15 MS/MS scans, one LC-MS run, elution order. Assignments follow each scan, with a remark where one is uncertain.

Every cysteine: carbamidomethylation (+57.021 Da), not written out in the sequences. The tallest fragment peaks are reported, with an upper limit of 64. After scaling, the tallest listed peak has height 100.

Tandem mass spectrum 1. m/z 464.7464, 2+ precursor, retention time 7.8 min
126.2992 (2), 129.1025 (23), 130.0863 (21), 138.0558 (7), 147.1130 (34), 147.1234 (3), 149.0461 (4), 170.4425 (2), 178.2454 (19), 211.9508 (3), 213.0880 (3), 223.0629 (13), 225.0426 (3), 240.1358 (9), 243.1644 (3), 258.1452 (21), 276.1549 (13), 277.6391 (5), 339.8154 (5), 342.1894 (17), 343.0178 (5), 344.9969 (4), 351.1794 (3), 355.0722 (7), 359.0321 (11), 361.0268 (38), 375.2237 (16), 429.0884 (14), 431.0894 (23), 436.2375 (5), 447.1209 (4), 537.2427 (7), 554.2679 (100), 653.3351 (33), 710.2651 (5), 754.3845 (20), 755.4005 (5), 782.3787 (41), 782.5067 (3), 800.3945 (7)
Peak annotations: 129.10 = y1-H2O | 130.09 = y1-NH3 | 147.11 = y1 | 213.09 = internal PD | 258.15 = y2-H2O | 276.15 = y2 | 277.64 = b5++ | 342.19 = b3 | 351.18 = y6++ | 375.22 = y3 | 537.24 = b5-NH3 | 554.27 = b5 | 653.34 = b6 | 754.38 = a7 | 782.38 = b7
ID: RANPDVEK [secure, 98%]
Explained intensity: 64%
Backbone bonds with an ion: 5 of 7
Precursor neutral mass: 927.478 Da
Order not shown by the fragments: R1-A2, P4-D5

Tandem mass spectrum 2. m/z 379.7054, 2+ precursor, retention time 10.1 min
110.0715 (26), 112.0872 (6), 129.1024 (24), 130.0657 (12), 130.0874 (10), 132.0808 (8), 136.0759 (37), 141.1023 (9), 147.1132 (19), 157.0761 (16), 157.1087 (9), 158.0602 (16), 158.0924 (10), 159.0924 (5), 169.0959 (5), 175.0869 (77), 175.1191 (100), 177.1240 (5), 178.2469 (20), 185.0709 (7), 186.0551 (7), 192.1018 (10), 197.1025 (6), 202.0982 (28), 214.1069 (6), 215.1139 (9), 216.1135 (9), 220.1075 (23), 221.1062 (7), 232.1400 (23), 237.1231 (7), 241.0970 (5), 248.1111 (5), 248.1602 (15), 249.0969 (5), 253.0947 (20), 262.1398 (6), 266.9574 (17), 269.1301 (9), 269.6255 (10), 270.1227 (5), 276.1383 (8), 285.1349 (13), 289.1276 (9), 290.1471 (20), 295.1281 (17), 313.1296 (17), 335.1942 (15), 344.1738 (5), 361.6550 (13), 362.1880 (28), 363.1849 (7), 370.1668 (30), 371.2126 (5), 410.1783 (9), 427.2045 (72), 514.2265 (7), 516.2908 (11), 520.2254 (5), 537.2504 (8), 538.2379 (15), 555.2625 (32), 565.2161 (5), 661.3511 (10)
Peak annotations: 129.10 = y1-H2O | 130.09 = y1-NH3 | 141.10 = a2 | 147.11 = y1 | 169.10 = b2 | 237.12 = y4-H2O++ | 248.16 = y2 | 363.18 = y3 | 661.35 = y6
ID: PAVQDTK [favoured, 75%]
Precursor neutral mass: 757.396 Da

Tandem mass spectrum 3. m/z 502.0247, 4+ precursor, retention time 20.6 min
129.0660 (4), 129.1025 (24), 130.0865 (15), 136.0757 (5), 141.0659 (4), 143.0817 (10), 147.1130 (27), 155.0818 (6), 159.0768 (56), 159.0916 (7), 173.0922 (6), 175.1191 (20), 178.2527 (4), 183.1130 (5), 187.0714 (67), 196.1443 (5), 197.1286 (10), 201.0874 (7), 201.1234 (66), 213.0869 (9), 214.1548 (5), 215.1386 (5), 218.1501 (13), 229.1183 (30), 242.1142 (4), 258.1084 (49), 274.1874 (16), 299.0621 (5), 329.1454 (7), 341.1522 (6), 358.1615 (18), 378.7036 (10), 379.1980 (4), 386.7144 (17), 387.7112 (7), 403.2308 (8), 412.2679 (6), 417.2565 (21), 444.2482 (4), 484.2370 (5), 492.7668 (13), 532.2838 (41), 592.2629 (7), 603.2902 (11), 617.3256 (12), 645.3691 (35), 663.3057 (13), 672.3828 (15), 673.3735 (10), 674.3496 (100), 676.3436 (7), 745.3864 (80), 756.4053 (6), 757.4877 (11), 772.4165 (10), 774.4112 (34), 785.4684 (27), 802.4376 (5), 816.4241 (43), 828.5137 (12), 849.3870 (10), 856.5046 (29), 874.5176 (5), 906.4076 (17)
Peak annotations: 129.10 = y1-H2O | 130.09 = y1-NH3 | 147.11 = y1 | 214.15 = a2 | 386.71 = y8++ | 444.25 = b13+++ | 617.33 = b12++ | 673.37 = y14-H2O++ | 772.42 = y8
ID: QIVAETGAKPTHPGADTALK [uncertain, 60%]
Precursor neutral mass: 2004.070 Da

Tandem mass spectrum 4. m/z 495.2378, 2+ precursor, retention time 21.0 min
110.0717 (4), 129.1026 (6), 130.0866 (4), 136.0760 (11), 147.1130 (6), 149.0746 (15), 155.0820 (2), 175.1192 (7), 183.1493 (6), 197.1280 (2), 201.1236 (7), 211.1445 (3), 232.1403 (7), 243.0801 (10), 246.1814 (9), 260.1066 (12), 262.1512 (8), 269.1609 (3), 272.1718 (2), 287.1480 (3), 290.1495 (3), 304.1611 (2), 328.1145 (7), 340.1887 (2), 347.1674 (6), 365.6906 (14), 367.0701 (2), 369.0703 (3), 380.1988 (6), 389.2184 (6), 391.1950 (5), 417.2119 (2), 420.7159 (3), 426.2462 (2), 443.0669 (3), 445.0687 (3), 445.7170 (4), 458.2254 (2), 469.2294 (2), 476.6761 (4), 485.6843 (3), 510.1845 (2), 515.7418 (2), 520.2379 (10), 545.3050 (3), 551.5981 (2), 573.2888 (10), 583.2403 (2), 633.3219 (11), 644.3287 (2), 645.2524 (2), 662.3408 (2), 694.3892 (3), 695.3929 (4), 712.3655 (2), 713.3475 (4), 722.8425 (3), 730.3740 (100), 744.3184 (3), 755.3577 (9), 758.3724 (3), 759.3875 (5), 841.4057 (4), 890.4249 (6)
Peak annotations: 175.12 = y1 | 183.15 = internal PL-CO | 211.14 = internal PL | 243.08 = b2-NH3 | 260.11 = b2 | 262.15 = y2 | 340.19 = internal PLE | 365.69 = y6++ | 391.20 = y3 | 420.72 = y7-H2O++ | 469.23 = internal PLEE | 520.24 = y4 | 633.32 = y5 | 712.37 = y6-H2O | 713.35 = y6-NH3 | 730.37 = y6 | 841.41 = y7-NH3
ID: MQPLEESR [probable, 90%]
Explained intensity: 50%
Backbone bonds with an ion: 6 of 7
Precursor neutral mass: 988.461 Da
Order not shown by the fragments: M1-Q2

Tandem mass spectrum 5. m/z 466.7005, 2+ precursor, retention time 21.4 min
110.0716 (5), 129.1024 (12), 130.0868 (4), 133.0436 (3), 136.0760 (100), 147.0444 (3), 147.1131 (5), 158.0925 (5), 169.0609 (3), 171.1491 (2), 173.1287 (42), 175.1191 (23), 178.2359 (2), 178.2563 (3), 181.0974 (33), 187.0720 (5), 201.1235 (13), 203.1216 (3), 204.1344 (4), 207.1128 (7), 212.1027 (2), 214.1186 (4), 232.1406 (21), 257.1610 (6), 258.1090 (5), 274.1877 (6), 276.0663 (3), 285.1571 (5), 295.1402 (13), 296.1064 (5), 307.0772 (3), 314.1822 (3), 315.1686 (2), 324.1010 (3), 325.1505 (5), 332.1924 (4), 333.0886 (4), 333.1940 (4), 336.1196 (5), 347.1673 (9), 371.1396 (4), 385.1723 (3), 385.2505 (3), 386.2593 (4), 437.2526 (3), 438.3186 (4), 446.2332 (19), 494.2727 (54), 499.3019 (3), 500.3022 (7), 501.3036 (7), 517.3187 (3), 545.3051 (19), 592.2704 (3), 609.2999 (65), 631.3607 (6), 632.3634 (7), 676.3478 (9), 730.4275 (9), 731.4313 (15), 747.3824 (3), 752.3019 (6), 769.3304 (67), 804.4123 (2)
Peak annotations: 133.04 = imm. C(cam) | 136.08 = imm. Y | 158.09 = y1-NH3 | 175.12 = y1 | 257.16 = y2-NH3 | 274.19 = y2 | 276.07 = internal CD | 296.11 = a2 | 324.10 = b2 | 333.09 = internal CDG | 336.12 = internal DGY | 385.17 = y6++ | 437.25 = y3 | 494.27 = y4 | 592.27 = y5-NH3 | 609.30 = y5 | 752.30 = y6-NH3 | 769.33 = y6
ID: YCDGYVR [secure, 99%]
Explained intensity: 51%
Backbone bonds with an ion: 6 of 6
Precursor neutral mass: 931.386 Da
Order not shown by the fragments: none

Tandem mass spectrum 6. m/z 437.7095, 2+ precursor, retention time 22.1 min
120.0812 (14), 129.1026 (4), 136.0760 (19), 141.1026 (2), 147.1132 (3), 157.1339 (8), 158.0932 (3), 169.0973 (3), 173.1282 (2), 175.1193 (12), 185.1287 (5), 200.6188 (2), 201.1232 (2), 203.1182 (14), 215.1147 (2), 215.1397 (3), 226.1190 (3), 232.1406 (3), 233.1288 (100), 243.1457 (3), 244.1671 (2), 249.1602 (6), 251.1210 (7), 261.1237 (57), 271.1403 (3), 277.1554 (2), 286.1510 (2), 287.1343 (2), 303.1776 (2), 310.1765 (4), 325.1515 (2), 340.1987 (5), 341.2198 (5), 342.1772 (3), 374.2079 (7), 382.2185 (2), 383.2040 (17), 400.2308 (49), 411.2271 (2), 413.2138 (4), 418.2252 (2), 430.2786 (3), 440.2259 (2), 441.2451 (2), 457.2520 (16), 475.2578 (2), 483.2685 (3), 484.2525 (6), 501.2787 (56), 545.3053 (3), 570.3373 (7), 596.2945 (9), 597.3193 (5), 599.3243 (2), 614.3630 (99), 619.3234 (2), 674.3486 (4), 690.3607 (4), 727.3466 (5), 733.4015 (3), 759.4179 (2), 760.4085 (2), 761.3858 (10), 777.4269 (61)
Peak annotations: 120.08 = imm. F | 129.10 = y1-H2O | 136.08 = imm. Y | 147.11 = y1 | 251.12 = a2 | 310.18 = y2 | 411.23 = y3 | 727.35 = y6
ID: FMANTYK [probable, 90%]
Explained intensity: 8%
Backbone bonds with an ion: 4 of 6
Precursor neutral mass: 873.404 Da
Order not shown by the fragments: M2-N4

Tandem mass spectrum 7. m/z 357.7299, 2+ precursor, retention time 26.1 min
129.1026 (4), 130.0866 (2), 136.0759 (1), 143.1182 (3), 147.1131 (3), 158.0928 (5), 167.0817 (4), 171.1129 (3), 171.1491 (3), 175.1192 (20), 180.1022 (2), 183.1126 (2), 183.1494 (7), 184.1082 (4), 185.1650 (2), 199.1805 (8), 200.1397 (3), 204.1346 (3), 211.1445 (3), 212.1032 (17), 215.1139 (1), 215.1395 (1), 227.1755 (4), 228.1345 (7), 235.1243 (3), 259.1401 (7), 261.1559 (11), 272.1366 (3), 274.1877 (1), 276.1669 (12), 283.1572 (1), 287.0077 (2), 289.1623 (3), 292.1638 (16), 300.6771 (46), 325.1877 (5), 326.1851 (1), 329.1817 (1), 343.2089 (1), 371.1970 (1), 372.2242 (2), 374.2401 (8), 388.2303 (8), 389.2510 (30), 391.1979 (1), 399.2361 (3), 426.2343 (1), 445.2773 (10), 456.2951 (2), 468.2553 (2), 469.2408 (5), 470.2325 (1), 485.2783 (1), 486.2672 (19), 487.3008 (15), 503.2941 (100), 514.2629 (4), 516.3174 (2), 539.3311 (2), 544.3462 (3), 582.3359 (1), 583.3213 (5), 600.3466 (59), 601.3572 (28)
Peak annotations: 129.10 = y1-H2O | 130.09 = y1-NH3 | 143.12 = a2 | 147.11 = y1 | 171.11 = b2 | 204.13 = y2 | 261.16 = y3 | 374.24 = y4 | 445.28 = y5 | 544.35 = y6
ID: LGVALGGK [probable, 90%]
Explained intensity: 9%
Backbone bonds with an ion: 6 of 7
Precursor neutral mass: 713.445 Da
Order not shown by the fragments: L1-G2
Further peaks fit a co-eluting peptide: LPGGTIR [z=2] - 175.12 = y1 | 211.14 = b2 | 325.19 = b4 | 389.25 = y3 | 426.23 = b5 | 503.29 = y5 | 600.35 = y6

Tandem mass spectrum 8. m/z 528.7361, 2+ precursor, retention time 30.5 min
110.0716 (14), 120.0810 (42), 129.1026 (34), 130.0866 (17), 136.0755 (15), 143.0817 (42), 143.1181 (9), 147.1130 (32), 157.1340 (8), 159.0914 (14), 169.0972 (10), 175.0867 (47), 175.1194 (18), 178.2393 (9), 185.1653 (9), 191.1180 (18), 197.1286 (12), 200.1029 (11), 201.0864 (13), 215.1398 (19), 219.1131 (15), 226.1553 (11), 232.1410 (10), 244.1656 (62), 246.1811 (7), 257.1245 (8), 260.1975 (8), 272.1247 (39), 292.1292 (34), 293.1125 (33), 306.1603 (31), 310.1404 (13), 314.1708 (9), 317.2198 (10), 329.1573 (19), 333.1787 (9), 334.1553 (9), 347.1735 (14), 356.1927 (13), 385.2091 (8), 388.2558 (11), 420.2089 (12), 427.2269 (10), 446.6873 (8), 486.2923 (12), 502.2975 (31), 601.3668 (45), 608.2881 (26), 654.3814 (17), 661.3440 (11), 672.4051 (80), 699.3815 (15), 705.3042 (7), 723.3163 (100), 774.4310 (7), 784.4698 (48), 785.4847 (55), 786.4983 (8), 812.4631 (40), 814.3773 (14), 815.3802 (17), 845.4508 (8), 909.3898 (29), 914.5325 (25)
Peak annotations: 120.08 = imm. F | 129.10 = y1-H2O | 130.09 = y1-NH3 | 147.11 = y1 | 159.09 = imm. W | 306.16 = a2 | 333.18 = y3 | 334.16 = b2 | 420.21 = y4 | 446.69 = y8-NH3++ | 608.29 = y6 | 705.30 = y7-H2O | 723.32 = y7 | 909.39 = y8
ID: FWDSTSGEK [secure, 99%]
Explained intensity: 27%
Backbone bonds with an ion: 6 of 8
Precursor neutral mass: 1055.458 Da
Order not shown by the fragments: S4-T5, G7-E8
Further peaks fit a co-eluting peptide: AAELAVNAAVK [z=2] - 143.08 = b2 | 246.18 = y2 | 272.12 = b3 | 317.22 = y3 | 385.21 = b4 | 388.26 = y4 | 502.30 = y5 | 601.37 = y6 | 672.41 = y7 | 785.48 = y8 | 914.53 = y9

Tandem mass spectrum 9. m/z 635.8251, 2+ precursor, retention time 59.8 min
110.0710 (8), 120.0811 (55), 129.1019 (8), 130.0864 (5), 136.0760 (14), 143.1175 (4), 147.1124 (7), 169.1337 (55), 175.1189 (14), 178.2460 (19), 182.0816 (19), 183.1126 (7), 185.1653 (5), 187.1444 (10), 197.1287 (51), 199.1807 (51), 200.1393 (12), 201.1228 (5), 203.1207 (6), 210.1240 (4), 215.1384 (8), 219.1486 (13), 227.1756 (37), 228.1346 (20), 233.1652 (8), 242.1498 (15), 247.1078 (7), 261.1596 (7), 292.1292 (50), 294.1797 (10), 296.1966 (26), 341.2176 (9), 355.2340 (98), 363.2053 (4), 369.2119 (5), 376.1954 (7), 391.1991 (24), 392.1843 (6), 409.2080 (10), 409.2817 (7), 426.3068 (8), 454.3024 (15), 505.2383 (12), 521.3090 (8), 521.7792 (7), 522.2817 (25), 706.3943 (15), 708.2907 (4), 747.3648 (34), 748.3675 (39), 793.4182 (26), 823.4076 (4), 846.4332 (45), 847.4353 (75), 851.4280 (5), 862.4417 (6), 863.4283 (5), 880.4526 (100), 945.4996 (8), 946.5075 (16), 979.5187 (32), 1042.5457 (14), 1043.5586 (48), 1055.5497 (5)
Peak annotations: 120.08 = imm. F | 129.10 = y1-H2O | 130.09 = y1-NH3 | 147.11 = y1 | 228.13 = internal GGL | 292.13 = b3 | 294.18 = y2 | 363.21 = a4 | 391.20 = b4 | 521.31 = y5 | 706.39 = y7 | 793.42 = y8 | 862.44 = y9-H2O | 863.43 = y9-NH3 | 880.45 = y9 | 979.52 = y10
ID: SGFVSSANGGLFK [secure, 99%]
Explained intensity: 29%
Backbone bonds with an ion: 7 of 12
Precursor neutral mass: 1269.636 Da
Order not shown by the fragments: S1-F3, A7-N8, G9-L11
Further peaks fit a co-eluting peptide: LLPVVIEESNR [z=2] - 175.12 = y1 | 227.18 = b2 | 376.20 = y3 | 505.24 = y4 | 747.36 = y6 | 846.43 = y7 | 945.50 = y8 | 1042.55 = y9

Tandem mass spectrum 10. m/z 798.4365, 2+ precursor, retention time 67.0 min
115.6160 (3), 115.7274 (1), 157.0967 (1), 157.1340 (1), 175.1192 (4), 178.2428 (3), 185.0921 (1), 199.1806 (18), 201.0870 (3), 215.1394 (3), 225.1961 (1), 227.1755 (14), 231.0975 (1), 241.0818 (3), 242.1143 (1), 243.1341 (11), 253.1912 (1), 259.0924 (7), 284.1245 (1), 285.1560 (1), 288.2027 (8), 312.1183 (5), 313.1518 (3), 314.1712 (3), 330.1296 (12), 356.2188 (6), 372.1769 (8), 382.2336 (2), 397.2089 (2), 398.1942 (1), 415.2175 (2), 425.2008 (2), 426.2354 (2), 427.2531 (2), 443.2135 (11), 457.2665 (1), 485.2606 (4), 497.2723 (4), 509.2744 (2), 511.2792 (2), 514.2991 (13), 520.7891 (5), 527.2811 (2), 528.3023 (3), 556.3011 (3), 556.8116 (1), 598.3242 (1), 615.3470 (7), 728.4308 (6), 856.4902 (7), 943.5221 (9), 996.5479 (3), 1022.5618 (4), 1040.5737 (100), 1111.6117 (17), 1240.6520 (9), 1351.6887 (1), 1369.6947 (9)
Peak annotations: 157.10 = internal PS-CO | 175.12 = y1 | 185.09 = internal PS | 199.18 = a2 | 201.09 = internal EA | 215.14 = internal LT | 227.18 = b2 | 231.10 = internal EE-CO | 241.08 = internal EE-H2O | 242.11 = internal PSG | 243.13 = internal LE | 259.09 = internal EE | 288.20 = y2 | 312.12 = internal EEA-H2O | 313.15 = internal APSG | 330.13 = internal EEA | 356.22 = b3 | 372.18 = internal LEE | 426.24 = internal PSGAL | 443.21 = internal LEEA | 457.27 = a4 | 485.26 = b4 | 497.27 = y4-NH3 | 514.30 = y4 | 520.79 = y10++ | 527.28 = internal PSGALT | 528.30 = a5 | 556.30 = b5 | 598.32 = y5-NH3 | 615.35 = y5 | 728.43 = y6 | 856.49 = y8 | 943.52 = y9 | 1022.56 = y10-H2O | 1040.57 = y10 | 1111.61 = y11 | 1240.65 = y12 | 1351.69 = y13-H2O | 1369.69 = y13
ID: ILEEAPSGALTPELR [secure, 99%]
Explained intensity: 90%
Backbone bonds with an ion: 11 of 14
Precursor neutral mass: 1594.858 Da
Order not shown by the fragments: G8-A9, P12-E13

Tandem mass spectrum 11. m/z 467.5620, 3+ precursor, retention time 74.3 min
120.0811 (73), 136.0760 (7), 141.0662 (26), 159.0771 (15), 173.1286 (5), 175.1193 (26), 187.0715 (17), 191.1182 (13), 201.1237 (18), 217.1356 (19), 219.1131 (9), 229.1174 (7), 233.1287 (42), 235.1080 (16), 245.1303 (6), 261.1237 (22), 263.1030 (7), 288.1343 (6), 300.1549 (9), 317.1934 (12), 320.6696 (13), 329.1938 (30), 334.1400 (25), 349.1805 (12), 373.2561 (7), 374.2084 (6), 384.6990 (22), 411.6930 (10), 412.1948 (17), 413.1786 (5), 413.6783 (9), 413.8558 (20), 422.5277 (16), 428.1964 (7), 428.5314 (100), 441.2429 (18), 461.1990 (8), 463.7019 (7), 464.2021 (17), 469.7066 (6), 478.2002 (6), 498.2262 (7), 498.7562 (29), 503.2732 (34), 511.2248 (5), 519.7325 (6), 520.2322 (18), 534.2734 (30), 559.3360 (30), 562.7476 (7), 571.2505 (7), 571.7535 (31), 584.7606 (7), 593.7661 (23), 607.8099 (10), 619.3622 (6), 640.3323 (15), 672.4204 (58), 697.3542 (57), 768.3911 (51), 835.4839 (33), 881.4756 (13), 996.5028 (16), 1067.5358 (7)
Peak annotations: 120.08 = imm. F | 159.08 = a2 | 175.12 = y1 | 187.07 = b2 | 191.12 = internal FA-CO | 201.12 = internal DL-CO | 219.11 = internal FA | 229.12 = internal DL | 235.11 = internal DF-CO | 263.10 = internal DF | 300.15 = internal ADL | 317.19 = y3 | 320.67 = y5++ | 334.14 = b3 | 349.18 = y6++ | 384.70 = y7++ | 441.24 = y8++ | 498.76 = y9++ | 503.27 = y4 | 534.27 = y10++ | 607.81 = y11++ | 640.33 = y5 | 697.35 = y6 | 768.39 = y7 | 881.48 = y8 | 996.50 = y9 | 1067.54 = y10
ID: ADFADLAGHWAAR [secure, 99%]
Explained intensity: 47%
Backbone bonds with an ion: 10 of 12
Precursor neutral mass: 1399.664 Da
Order not shown by the fragments: A1-D2

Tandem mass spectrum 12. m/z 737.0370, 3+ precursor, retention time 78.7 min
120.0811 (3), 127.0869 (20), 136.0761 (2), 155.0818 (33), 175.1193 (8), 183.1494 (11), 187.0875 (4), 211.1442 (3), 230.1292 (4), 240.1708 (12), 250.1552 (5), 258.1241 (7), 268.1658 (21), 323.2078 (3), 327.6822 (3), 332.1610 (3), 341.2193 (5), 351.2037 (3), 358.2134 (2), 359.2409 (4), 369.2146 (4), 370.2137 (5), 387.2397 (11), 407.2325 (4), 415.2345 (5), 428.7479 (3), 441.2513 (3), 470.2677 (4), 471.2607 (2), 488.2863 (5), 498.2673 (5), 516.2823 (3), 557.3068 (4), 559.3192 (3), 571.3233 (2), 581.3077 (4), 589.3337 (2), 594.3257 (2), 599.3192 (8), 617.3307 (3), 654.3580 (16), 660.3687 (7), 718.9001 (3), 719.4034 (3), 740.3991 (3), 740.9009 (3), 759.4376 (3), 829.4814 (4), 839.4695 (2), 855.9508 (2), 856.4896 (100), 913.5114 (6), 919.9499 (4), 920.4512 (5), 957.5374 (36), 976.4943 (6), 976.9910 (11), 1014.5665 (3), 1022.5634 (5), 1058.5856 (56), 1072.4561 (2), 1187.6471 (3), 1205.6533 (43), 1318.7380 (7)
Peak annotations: 175.12 = y1 | 230.13 = a2 | 258.12 = b2 | 327.68 = y6++ | 557.31 = y5 | 654.36 = y6 | 740.40 = y13++ | 740.90 = y13++ 13C | 919.95 = y16++ | 920.45 = y16++ 13C | 976.49 = y17++ | 976.99 = y17++ 13C
ID: AWLEDDGREEQLLPPAVDR [probable, 90%]
Explained intensity: 13%
Backbone bonds with an ion: 6 of 18
Precursor neutral mass: 2208.089 Da
Order not shown by the fragments: A1-W2, E4-D6, G7-L13, P15-D18
Further peaks fit a co-eluting peptide: GPIFTTPVTAELAR [z=2] - 155.08 = b2 | 268.17 = b3 | 359.24 = y3 | 415.23 = b4 | 488.29 = y4 | 516.28 = b5 | 559.32 = y5 | 617.33 = b6 | 660.37 = y6 | 759.44 = y7 | 856.49 = y8 | 957.54 = y9 | 1058.59 = y10 | 1205.65 = y11 | 1318.74 = y12

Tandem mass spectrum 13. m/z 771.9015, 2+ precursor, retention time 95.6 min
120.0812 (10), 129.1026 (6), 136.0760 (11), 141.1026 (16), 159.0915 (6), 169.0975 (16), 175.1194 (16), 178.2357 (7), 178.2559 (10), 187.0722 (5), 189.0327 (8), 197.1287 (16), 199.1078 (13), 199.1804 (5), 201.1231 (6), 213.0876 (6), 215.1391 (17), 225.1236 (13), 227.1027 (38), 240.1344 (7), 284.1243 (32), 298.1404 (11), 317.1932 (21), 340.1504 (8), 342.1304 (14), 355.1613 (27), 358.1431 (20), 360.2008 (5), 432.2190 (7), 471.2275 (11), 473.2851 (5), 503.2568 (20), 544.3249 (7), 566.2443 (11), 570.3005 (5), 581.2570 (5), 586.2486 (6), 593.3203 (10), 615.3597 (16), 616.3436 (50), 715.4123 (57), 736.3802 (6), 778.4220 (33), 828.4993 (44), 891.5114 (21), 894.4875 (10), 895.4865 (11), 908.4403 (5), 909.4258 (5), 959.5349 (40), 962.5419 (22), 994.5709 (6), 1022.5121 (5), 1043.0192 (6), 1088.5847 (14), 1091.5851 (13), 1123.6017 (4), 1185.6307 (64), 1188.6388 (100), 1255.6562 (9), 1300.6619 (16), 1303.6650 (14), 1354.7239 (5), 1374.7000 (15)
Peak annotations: 136.08 = imm. Y | 141.10 = a2 | 169.10 = b2 | 175.12 = y1 | 240.13 = b3 | 284.12 = internal PAD | 298.14 = internal PEA | 342.13 = internal DPE | 355.16 = b4 | 360.20 = y4 | 473.29 = y5 | 544.32 = y6 | 581.26 = b6 | 615.36 = y7 | 736.38 = y15++ | 778.42 = y8 | 891.51 = y9 | 962.54 = y10 | 1091.59 = y11 | 1188.64 = y12 | 1303.67 = y13 | 1374.70 = y14
ID: APADPEALYAALAGGR [secure, 99%]
Explained intensity: 39%
Backbone bonds with an ion: 13 of 15
Precursor neutral mass: 1541.788 Da
Order not shown by the fragments: A13-G15

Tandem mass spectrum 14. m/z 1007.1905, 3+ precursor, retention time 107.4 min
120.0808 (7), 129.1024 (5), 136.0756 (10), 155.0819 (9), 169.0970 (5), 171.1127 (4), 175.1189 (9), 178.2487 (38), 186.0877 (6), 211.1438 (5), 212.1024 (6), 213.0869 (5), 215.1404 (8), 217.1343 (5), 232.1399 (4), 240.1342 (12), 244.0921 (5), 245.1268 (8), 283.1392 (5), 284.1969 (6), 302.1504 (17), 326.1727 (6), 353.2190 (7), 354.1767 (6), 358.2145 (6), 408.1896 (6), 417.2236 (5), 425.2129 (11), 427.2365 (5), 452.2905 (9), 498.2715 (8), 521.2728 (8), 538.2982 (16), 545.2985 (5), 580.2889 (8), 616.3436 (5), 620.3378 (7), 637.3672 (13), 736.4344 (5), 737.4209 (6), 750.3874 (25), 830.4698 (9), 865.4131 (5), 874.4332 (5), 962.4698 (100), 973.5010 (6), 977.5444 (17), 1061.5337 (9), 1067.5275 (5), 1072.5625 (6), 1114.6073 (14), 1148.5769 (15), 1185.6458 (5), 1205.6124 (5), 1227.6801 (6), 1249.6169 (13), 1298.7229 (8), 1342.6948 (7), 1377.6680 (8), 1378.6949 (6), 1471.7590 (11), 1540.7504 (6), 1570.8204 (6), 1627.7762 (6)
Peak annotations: 120.08 = imm. F | 136.08 = imm. Y | 169.10 = internal PA | 171.11 = internal VA | 175.12 = y1 | 186.09 = b2 | 211.14 = internal LP | 212.10 = internal NP | 213.09 = internal PD | 217.13 = internal PF-CO | 232.14 = y2 | 240.13 = internal PAA | 245.13 = internal PF | 283.14 = b3 | 284.20 = internal ALV | 326.17 = internal DLP | 353.22 = internal PAAL | 354.18 = b4 | 358.21 = internal LPF | 408.19 = b5-NH3 | 417.22 = y4 | 425.21 = b5 | 521.27 = b6-NH3 | 538.30 = b6 | 580.29 = y5 | 620.34 = b7-NH3 | 637.37 = b7 | 736.43 = b8 | 750.39 = y7 | 865.41 = y8 | 962.47 = y9 | 1061.53 = y10 | 1114.61 = b12-H2O | 1148.58 = y11 | 1249.62 = y12 | 1377.67 = y13 | 1540.75 = y14 | 1627.78 = y15
ID: ANPAALVVADLPFLSYQTSVPDAVYNAGR [secure, 99%]
Explained intensity: 65%
Backbone bonds with an ion: 20 of 28
Precursor neutral mass: 3018.550 Da
Order not shown by the fragments: A1-N2, A9-L14, A23-V24, N26-A27

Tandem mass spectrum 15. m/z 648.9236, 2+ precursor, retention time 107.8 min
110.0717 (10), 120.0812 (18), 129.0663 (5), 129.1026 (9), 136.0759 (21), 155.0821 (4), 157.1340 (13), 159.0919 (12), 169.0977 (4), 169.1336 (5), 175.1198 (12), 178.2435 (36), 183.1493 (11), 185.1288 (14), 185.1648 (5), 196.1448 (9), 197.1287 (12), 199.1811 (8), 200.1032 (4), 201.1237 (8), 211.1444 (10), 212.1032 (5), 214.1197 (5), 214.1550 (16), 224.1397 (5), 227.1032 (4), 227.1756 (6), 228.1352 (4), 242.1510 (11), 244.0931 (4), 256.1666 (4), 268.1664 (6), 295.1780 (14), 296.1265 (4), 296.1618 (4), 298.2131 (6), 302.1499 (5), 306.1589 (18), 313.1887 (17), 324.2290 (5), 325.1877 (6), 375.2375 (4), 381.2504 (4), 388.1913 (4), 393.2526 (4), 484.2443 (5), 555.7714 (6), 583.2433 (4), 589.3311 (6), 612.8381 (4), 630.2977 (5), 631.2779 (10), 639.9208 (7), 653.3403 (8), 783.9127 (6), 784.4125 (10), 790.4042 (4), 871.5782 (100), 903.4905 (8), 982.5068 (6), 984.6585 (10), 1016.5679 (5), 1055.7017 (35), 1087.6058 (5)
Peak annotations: 120.08 = imm. F | 175.12 = y1 | 214.16 = a2 | 224.14 = b2-H2O | 242.15 = b2 | 295.18 = b3-H2O | 296.16 = b3-NH3 | 298.21 = internal IAI | 313.19 = b3 | 324.23 = internal IPL | 639.92 = prec-H2O++ | 871.58 = y7 | 984.66 = y8 | 1055.70 = y9
ID: QIAIPLLLLFR [probable, 90%]
Explained intensity: 41%
Backbone bonds with an ion: 4 of 10
Precursor neutral mass: 1295.833 Da
Order not shown by the fragments: Q1-I2, P5-F10

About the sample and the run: Sample species: Moorella thermoacetica ATCC 39073. Experimental condition: strain: ATCC 39073. Proteolysis was carried out with trypsin. Spectra were acquired by HCD fragmentation; the instrument was Orbitrap Fusion Lumos.